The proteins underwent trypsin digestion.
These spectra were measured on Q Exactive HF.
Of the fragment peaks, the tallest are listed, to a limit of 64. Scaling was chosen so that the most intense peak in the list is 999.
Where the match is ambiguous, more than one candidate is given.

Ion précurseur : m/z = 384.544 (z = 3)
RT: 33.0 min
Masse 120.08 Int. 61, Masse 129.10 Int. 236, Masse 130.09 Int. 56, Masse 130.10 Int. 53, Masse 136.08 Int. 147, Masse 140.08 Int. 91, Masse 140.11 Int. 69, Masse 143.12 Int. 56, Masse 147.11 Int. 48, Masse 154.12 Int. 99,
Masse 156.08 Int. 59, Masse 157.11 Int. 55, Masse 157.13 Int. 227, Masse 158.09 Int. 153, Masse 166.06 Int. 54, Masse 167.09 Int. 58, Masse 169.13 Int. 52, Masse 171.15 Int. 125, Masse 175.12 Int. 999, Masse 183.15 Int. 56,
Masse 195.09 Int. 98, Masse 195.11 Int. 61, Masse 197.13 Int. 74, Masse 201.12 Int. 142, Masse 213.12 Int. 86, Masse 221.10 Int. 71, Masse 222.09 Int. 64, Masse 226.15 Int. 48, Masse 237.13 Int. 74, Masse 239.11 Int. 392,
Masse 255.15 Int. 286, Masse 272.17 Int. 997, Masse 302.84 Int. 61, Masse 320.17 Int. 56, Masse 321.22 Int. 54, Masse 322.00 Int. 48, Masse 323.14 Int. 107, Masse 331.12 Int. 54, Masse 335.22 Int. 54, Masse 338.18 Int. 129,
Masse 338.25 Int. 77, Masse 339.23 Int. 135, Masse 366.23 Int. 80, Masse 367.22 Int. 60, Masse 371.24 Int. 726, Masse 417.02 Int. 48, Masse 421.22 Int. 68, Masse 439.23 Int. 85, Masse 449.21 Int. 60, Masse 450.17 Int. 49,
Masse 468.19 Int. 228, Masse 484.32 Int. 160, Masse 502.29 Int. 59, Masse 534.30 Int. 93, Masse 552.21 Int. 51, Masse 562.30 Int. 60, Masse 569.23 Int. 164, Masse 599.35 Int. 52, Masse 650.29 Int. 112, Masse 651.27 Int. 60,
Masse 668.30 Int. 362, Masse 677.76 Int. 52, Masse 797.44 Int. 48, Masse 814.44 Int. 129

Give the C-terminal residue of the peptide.
It is arginine (R).

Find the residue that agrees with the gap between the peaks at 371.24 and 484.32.
The observed gap, 113.08, agrees with the residue mass of leucine or isoleucine (L/I), 113.08.

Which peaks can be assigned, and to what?
175.12 (y1), 272.17 (y2), 371.24 (y3), 239.11 (int TH), 668.30 (b6), 255.15 (y2-17), 468.19 (int HTND), 484.32 (y4), 158.09 (y1-17), 201.12 (b2), 338.18 (b3), 814.44 (y7), 650.29 (b6-18), 439.23 (b4), 197.13 (int VP), 221.10 (int TH-18), 421.22 (b4-18), 651.27 (b6-17), 320.17 (b3-18), 157.11 (y1-18), 331.12 (int TND), 169.13 (int VP-28), 599.35 (y5)

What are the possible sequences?
VTHTNDIVPR
Est. probability: 99%
Other possibilities: none